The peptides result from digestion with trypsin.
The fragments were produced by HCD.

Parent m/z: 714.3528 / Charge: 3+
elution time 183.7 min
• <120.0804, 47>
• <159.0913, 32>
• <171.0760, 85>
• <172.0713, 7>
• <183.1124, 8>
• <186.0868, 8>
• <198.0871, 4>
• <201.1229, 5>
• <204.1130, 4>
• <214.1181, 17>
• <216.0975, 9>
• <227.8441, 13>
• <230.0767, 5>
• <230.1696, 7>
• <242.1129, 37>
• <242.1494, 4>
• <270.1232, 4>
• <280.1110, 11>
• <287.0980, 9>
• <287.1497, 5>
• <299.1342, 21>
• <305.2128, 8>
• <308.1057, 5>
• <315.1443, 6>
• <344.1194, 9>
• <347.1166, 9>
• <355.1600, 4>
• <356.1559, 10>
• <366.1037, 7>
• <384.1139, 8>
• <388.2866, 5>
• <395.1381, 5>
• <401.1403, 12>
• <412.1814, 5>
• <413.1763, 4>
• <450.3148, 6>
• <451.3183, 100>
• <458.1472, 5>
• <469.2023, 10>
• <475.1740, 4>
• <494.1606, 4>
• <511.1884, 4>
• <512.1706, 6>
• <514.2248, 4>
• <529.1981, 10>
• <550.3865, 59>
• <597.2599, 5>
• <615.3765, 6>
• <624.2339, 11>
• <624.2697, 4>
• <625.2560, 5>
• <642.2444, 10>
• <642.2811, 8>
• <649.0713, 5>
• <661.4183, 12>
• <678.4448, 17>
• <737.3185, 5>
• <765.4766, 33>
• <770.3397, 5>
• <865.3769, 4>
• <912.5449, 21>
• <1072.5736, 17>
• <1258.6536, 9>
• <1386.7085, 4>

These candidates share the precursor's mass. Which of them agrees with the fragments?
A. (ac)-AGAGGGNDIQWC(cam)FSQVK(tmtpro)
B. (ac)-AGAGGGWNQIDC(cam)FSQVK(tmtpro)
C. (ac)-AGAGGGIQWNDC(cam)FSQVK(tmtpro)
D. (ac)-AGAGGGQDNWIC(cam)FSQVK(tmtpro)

Answer: A

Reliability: 99%
Assignments: y1 451.3183 | y2 550.3865 | y3 678.4448 | y4 765.4766 | y5 912.5449 | y6 1072.5736 | y7 1258.6536 | y8 1386.7085 | b2 171.0760 | b3 242.1129 | b4 299.1342 | b5 356.1559 | b6 413.1763 | b8 642.2444 | y3-NH3 661.4183 | b8-H2O 624.2339 | b9-H2O 737.3185 | b10-H2O 865.3769 | a3 214.1181 | int(GN) 172.0713 | int(GAG) 186.0868 | int(SQ-H2O) 198.0871 | int(SQ) 216.0975 | int(ND) 230.0767 | int(IQ) 242.1494 | int(C(cam)F-CO) 280.1110 | int(GND) 287.0980 | int(QW-CO) 287.1497 | int(C(cam)F) 308.1057 | int(QW) 315.1443 | int(GGND) 344.1194 | int(WC(cam)) 347.1166 | int(C(cam)FS) 395.1381 | int(QWC(cam)) 475.1740 | F immonium 120.0804 | W immonium 159.0913 | cleaved tag 305.2128